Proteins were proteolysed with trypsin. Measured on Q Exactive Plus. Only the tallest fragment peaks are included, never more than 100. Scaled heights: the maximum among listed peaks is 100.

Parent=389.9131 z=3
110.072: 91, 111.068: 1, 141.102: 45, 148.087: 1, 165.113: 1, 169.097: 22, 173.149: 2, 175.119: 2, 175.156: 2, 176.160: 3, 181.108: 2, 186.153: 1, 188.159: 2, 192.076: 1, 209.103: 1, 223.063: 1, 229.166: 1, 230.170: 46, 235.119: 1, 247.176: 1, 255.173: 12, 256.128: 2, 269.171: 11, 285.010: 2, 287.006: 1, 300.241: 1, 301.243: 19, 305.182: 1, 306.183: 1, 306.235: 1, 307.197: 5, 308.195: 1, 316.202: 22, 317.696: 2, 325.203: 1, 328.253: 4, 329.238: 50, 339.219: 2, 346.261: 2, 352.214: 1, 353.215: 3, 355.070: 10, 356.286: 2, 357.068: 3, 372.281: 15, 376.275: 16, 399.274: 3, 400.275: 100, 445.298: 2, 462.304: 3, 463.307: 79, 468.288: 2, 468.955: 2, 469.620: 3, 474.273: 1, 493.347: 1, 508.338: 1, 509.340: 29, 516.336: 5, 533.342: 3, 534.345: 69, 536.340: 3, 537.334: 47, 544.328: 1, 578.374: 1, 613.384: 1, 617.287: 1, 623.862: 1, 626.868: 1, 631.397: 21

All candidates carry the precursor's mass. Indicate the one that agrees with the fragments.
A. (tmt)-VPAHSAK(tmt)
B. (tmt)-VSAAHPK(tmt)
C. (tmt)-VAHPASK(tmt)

Option: C; peptide: (tmt)-VAHPASK(tmt).

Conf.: high
Assignments:
mz,ion
376.275,y1
463.307,y2
534.345,y3
631.397,y4
316.202,y4++
329.238,b1
400.275,b2
537.334,b3
269.171,b3++
317.696,b4++
353.215,b5++
445.298,y2-H2O
516.336,y3-H2O
613.384,y4-H2O
307.197,y4-H2O++
301.243,a1
372.281,a2
509.340,a3
141.102,int PA-CO
169.097,int PA
181.108,int AH-CO
209.103,int AH
235.119,int HP
256.128,int PAS
110.072,imm H
230.170,cleaved tag